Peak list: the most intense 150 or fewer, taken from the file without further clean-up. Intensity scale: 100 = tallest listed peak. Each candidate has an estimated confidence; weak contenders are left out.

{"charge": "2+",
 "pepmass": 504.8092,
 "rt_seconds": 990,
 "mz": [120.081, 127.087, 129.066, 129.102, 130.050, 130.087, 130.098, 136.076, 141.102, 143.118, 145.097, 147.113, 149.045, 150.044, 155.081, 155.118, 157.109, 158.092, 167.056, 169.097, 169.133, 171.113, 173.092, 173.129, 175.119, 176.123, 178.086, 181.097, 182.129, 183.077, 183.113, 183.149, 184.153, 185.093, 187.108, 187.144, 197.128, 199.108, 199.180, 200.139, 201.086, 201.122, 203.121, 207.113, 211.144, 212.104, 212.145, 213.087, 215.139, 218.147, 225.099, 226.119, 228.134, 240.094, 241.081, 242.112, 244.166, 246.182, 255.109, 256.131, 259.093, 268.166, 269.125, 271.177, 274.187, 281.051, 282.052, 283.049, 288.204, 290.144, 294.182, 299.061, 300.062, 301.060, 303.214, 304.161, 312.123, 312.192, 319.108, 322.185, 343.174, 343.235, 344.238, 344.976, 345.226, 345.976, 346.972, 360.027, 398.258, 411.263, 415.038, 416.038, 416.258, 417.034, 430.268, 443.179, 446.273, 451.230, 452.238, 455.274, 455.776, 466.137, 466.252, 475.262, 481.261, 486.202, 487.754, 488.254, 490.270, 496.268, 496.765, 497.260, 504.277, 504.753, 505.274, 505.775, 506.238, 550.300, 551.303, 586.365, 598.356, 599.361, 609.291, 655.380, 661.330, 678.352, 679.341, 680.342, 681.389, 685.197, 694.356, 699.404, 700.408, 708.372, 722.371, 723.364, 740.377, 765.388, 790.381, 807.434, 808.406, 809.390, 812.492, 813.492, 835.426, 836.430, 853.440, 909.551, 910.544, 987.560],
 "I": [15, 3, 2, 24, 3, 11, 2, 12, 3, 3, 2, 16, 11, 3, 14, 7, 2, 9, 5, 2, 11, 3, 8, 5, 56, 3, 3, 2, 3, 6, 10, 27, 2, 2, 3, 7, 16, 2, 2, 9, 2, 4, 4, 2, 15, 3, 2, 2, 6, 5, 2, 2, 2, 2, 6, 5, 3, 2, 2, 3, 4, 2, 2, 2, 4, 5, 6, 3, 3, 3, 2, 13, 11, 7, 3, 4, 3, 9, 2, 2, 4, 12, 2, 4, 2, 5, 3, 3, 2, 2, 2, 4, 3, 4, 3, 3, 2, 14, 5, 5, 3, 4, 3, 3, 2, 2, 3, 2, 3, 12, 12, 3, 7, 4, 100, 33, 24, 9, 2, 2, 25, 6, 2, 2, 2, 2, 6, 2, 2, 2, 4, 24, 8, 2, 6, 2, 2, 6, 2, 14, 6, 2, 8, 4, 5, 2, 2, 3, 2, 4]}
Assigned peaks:
147.113 → y1 +K
246.182 → y2 +V
343.235 → y3 +P
430.268 → y4 +S
598.356 → y6 +PA
699.404 → y7 +T
812.492 → y8 +I
455.274 → y9^2+ +P
197.128 → b2 +VP
411.263 → b4 +IT
129.102 → y1-H2O
130.087 → y1-NH3
681.389 → y7-H2O
446.273 → y9-H2O^2+
169.133 → a2
256.131 → PAS internal
294.182 → PIT-H2O internal
312.192 → PIT internal
344.238 → y3 13C
455.776 → y9^2+ 13C
599.361 → y6 13C
700.408 → y7 13C
813.492 → y8 13C
ID: VPITPASPVK, probability 0.99
Formula: C47H81N11O13
Mass error: +2.3 ppm
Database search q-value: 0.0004
From protein: Protein Jade-1 (Jade1, Q6ZPI0)
Organism: Mus musculus
Measured neutral mass: 1007.604 Da
Order not shown by the fragments: P5-A6

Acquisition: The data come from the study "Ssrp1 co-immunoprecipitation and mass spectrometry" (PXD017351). The sample analysed here came from Mus musculus. Sample conditions: strain: E14 embryonic stem cells; material: cells; treatment: control: 3HA tag only (empty pCAG-3HA); extract: anti-HA immunoprecipitation. Digestion was done with trypsin. Fragmentation was carried out by HCD, with Q Exactive as the instrument.